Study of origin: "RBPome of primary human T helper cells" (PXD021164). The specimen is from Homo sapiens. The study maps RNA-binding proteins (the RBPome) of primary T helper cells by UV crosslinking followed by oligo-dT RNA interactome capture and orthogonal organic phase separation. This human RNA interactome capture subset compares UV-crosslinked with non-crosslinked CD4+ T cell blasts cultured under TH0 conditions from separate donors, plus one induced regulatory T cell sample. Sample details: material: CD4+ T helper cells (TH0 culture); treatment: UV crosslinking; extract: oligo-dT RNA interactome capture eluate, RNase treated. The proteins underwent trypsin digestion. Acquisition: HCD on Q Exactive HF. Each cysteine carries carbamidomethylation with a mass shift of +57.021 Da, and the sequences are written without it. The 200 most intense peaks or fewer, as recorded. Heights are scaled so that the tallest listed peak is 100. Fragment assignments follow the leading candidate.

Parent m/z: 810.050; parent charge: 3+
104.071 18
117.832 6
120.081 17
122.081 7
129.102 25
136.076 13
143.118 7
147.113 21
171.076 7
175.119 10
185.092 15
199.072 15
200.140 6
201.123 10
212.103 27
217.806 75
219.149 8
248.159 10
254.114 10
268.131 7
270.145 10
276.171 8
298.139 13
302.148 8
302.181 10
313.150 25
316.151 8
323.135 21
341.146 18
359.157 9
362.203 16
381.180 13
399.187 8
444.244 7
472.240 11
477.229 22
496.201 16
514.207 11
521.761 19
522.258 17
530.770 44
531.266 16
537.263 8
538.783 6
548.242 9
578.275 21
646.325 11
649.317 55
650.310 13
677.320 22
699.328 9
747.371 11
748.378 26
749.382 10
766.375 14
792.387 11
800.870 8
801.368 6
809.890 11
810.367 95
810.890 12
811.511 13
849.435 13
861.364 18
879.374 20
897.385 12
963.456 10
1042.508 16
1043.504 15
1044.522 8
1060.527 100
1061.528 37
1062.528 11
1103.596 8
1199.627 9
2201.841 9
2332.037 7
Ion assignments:
ion	m/z
y1-H2O	129.102
imm(Y)	136.076
y1	147.113
PS internal	185.092
b2-H2O	199.072
VT internal	201.123
PN internal	212.103
y2	248.159
b3-H2O	298.139
PNT internal	313.150
b3	316.151
PSSS internal	359.157
y3	362.203
b4-H2O	399.187
PSSSL internal	472.240
y4	477.229
b5-H2O	514.207
y10-H2O^2+	521.761
y10-H2O^2+ iso1	522.258
y10^2+	530.770
y5	578.275
y6	649.317
y7	748.378
y7 iso1	749.382
y15^2+	766.375
y8	849.435
b8-H2O	879.374
b8	897.385
y9	963.456
y10-H2O	1042.508
y10-H2O iso1	1043.504
y10	1060.527
y10 iso1	1061.528
y10 iso2	1062.528
Candidates:
1) ESVTDYTTPSSSLPNTVATN(+0.98)NTK (95%)
Modified residues: deamidation on N20
Monoisotopic mass: 2427.1289 Da
Backbone bonds with an ion: 12 of 22
Organism: Homo sapiens
Observed mass: 2427.128 Da
Residues the ladder does not order: E1-V3, T4-T8, P9-L13